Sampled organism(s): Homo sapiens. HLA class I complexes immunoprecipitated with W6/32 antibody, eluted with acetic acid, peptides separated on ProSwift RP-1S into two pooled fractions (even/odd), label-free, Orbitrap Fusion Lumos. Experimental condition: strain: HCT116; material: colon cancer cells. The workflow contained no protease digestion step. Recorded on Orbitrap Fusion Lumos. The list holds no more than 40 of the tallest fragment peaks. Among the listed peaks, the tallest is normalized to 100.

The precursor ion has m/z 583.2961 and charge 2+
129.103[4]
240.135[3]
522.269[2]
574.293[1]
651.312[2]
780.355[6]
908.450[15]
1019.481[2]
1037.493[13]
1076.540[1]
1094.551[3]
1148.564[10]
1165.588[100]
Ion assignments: 522.269 -> y4 | 651.312 -> y5 +E | 780.355 -> y6 +E | 908.450 -> y7 +K | 1037.493 -> y8 +E | 1076.540 -> b8 | 1019.481 -> y8-H2O | 240.135 -> b2-H2O | 574.293 -> prec-H2O^2 | 1165.588 -> prec
Likeliest peptide: KEKEEFREA [high]
Monoisotopic mass: 1164.5775 Da; Mass error: +0.1 ppm; Explained intensity: 90%; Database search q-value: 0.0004; Source protein: Serine/threonine-protein kinase MARK2 (MARK2, Q7KZI7); Residues: 680-688; Species: Homo sapiens; Neutral mass: 1164.578 Da; Stretches of unproven order: F6-E8